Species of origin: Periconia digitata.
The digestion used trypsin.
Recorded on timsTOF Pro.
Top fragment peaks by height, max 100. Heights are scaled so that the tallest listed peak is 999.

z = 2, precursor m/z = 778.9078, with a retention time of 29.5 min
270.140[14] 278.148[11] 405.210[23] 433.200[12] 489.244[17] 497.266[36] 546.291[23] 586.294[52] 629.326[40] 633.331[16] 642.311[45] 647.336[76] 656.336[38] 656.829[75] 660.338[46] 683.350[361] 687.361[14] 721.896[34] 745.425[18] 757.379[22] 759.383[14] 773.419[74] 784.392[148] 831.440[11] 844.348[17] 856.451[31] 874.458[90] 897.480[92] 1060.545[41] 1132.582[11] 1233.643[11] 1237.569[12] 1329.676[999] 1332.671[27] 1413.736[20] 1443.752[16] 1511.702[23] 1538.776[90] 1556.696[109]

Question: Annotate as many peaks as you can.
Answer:
278.148,y2
489.244,y4
586.294,y5
683.350,y6
784.392,y7
897.480,y8
1060.545,y9
1329.676,y12
721.896,y13^2
497.266,b5
660.338,b6
773.419,b7
874.458,b8
656.336,y12-H2O^2
656.829,y12-NH3^2
642.311,b6-H2O
856.451,b8-H2O
270.140,int(PAT)
546.291,int(PATYL)
647.336,int(PATYLT)

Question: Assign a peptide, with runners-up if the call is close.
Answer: NLPATYLTPPPNMK, 0.99

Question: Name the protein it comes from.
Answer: NADH dehydrogenase [ubiquinone] 1 beta subcomplex subunit 9 (PDIGIT_LOCUS12071, A0A9W4UMY6), residues 85 to 98.

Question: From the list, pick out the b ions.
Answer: b5, b6, b7 and b8.

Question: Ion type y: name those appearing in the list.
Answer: y2, y4, y5, y6, y7, y8, y9, y12 and y13.

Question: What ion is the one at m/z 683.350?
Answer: The m/z 683.350 peak is y6, meaning the last 6 residues (PPPNMK), charge 1+.